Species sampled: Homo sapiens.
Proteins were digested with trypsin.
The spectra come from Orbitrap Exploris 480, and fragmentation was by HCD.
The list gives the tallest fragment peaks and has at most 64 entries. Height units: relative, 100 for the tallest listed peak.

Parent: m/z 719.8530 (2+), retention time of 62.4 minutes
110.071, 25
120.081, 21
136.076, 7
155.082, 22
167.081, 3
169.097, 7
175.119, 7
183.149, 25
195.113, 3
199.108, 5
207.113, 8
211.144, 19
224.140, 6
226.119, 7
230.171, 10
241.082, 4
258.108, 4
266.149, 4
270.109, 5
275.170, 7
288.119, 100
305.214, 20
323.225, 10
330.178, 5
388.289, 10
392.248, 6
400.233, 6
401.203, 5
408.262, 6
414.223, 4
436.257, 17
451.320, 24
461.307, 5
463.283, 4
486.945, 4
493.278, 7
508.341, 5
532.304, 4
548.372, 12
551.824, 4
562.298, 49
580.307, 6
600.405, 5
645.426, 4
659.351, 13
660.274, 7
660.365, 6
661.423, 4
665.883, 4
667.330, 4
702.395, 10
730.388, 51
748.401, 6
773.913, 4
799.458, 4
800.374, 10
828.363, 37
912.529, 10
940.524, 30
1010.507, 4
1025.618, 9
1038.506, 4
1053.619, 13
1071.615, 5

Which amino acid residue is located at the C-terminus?
D, aspartate.

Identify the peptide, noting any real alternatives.
(tmtpro)-MGS(ph)PAPLLPGD (confident, 99%)

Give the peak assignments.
{"y(3)+": 288.119, "y(4)+": 401.203, "b(1)+": 436.257, "b(2)+": 493.278, "b(3)+": 660.274, "b(5)+": 828.363, "b(7)+": 1038.506, "y(3)-H2O+": 270.109, "b(3)-H3PO4+": 562.298, "b(4)-H3PO4+": 659.351, "b(5)-H3PO4+": 730.388, "b(7)-H3PO4+": 940.524, "b(8)-H3PO4+": 1053.619, "a(1)+": 408.262, "a(5)+": 800.374, "a(7)+": 1010.507, "int. PG": 155.082, "int. PA": 169.097, "int. PL-CO": 183.149, "int. PL": 211.144, "int. PAP": 266.149, "whole tag": 305.214}

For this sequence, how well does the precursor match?
The m/z should be 719.8523 in theory, so the error is +1.0 ppm.

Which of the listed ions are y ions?
y3 and y4.